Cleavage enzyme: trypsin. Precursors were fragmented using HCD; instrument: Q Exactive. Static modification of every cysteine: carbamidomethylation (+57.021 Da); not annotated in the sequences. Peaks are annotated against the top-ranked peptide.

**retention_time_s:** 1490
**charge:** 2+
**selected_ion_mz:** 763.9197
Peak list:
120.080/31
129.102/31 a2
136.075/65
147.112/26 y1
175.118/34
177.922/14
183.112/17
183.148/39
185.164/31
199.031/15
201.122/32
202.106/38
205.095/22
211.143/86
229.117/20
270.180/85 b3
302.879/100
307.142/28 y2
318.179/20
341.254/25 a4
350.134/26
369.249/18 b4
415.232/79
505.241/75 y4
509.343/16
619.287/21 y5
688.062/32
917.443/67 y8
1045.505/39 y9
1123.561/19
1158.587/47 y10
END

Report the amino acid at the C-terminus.
The residue is lysine (K).

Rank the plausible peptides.
- VGLVLQGLQNPTCK: firm

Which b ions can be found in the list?
b3 and b4.

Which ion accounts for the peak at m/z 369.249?
Peak at m/z 369.249, assigned b4: the first 4 residues (VGLV), charge 1+.

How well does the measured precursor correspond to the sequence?
Error in ppm: -2.5 (calculated m/z 763.9216).

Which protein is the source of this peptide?
Ribonuclease inhibitor (Rnh1, Q91VI7), residues 68 to 81.